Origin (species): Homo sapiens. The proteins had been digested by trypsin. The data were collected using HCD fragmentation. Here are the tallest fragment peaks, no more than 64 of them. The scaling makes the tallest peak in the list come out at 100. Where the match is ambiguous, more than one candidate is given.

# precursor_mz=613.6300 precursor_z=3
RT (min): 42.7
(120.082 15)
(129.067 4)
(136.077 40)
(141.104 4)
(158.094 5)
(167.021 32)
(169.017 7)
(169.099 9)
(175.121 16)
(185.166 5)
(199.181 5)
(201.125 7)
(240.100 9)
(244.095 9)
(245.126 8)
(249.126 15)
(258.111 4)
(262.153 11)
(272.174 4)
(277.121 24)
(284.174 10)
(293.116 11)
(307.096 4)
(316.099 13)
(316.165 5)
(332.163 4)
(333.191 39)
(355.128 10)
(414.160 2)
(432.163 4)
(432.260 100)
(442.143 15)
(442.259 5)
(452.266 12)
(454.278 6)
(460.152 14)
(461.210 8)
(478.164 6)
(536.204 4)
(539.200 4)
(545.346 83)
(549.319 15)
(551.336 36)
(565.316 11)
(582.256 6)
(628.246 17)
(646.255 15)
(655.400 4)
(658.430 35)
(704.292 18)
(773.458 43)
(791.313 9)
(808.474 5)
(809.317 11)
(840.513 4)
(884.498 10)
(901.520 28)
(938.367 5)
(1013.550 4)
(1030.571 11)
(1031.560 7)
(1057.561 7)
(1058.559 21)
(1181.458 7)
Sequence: EGM[Oxidation]GSPAYEQDLIVASR
Probability correct: 99%
Modifications: oxidation on M3 | Calculated monoisotopic mass: 1837.8516 Da | Backbone bonds with an ion: 11 of 16 | Source protein: Centriolar and ciliogenesis-associated protein HYLS1 (HYLS1, Q96M11) | Protein's organism: Homo sapiens | Neutral mass: 1837.868 Da
Ions assigned: {"imm Y": 136.077, "PA-CO internal": 141.104, "y1-NH3": 158.094, "PA internal": 169.099, "y1": 175.121, "EQ-H2O internal": 240.100, "QD internal": 244.095, "y2-NH3": 245.126, "EQ internal": 258.111, "y2": 262.153, "YE internal": 293.116, "b3-H2O": 316.099, "y3-NH3": 316.165, "PAY internal": 332.163, "y3": 333.191, "y4": 432.260, "y8-H2O^2+": 442.259, "b5-H2O": 460.152, "PAYE internal": 461.210, "b5": 478.164, "YEQD internal": 536.204, "y5": 545.346, "b7-CH4SO": 582.256, "b7-H2O": 628.246, "b7": 646.255, "y6": 658.430, "PAYEQD internal": 704.292, "y7": 773.458, "b8-H2O": 791.313, "b8": 809.317, "y8-NH3": 884.498, "y8": 901.520, "b9": 938.367, "y9": 1030.571, "b11": 1181.458}